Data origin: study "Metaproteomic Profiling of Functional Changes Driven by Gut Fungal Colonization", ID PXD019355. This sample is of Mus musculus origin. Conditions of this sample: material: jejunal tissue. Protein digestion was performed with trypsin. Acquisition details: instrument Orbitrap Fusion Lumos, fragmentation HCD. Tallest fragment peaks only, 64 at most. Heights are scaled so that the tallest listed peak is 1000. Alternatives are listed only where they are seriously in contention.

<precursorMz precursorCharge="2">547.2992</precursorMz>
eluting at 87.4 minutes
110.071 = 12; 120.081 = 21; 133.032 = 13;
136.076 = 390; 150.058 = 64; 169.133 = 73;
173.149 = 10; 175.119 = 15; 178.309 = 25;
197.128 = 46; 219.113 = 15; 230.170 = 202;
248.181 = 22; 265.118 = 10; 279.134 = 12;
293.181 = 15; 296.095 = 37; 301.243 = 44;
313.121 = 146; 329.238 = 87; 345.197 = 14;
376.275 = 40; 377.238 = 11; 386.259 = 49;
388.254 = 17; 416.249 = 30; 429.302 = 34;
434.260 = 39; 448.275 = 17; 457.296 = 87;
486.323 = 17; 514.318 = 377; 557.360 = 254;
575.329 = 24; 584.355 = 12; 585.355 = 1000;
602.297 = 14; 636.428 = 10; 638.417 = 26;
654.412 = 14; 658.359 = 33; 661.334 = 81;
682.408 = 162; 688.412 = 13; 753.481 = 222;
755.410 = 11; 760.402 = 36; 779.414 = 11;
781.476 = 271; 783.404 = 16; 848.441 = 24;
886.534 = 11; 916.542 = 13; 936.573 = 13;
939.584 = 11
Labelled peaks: 136.076 [Y immonium], 150.058 [y1], 169.133 [internal PV-CO], 197.128 [internal PV], 230.170 [whole tag], 301.243 [a1], 313.121 [y2], 329.238 [b1], 386.259 [b2], 429.302 [a3], 457.296 [b3], 486.323 [a4], 514.318 [b4], 557.360 [a5], 585.355 [b5], 654.412 [a6], 682.408 [b6], 753.481 [a7], 781.476 [b7]
Possible identities:
1. [TMT6plex]-VGAGAPVYM, 0.99
PTMs: a TMT 6/10/11-plex tag on the N-terminus | Elemental formula: C47[13C]4H81N10[15N]O13S | Calculated mass: 1092.5841 Da | Share of listed intensity explained: 83% | Cleavages seen: 8 of 8 | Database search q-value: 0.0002 | Termini: one end was not made by the enzyme | Order not shown by the fragments: none